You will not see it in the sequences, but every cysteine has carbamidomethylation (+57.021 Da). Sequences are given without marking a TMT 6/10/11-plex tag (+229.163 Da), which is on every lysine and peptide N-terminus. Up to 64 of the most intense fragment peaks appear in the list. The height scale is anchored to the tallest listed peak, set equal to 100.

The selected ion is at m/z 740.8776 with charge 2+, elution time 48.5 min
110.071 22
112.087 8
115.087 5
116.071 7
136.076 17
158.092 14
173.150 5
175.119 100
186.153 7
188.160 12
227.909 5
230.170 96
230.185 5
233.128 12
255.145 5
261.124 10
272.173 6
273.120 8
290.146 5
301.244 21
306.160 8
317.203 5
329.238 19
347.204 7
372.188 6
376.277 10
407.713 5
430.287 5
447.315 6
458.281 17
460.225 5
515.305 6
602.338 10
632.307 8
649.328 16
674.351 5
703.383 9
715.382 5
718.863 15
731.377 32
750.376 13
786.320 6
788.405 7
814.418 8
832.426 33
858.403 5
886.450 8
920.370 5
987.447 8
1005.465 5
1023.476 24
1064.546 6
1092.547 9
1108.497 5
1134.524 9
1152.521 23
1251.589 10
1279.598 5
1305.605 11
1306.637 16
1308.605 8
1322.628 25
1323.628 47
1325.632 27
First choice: VEGSETPYVDR, 0.99
Monoisotopic mass: 1479.7408 Da | Error: -0.1 ppm | Protein's organism: Homo sapiens | Neutral mass: 1479.741 Da | Residues whose order the peaks leave open: P7-Y8
Interpreted peaks:
112.087	immonium R-NH3
136.076	immonium Y
158.092	y1-NH3
175.119	y1
230.170	tag ion
233.128	internal-PY-CO
261.124	internal-PY
273.120	y2-NH3
290.146	y2
301.244	a1
329.238	b1
372.188	y3-NH3
430.287	a2
458.281	b2
515.305	b3
602.338	b4
632.307	y5-NH3
649.328	y5
703.383	a5
731.377	b5
750.376	y6
814.418	b6-H2O
832.426	b6
1005.465	y9-H2O
1023.476	y9
1064.546	a8
1092.547	b8
1152.521	y10
1306.637	b10

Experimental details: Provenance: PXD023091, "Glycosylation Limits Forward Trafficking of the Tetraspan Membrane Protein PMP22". Derived from Homo sapiens. Sample conditions: strain: HEK293; material: cell lysate; treatment: anti-myc co-immunoprecipitation (PMP22 bait); extract: anti-myc immunoprecipitate; method: TMT 6-plex, MudPIT LC-MS/MS. Proteolytic enzyme: trypsin. Fragmentation used: HCD.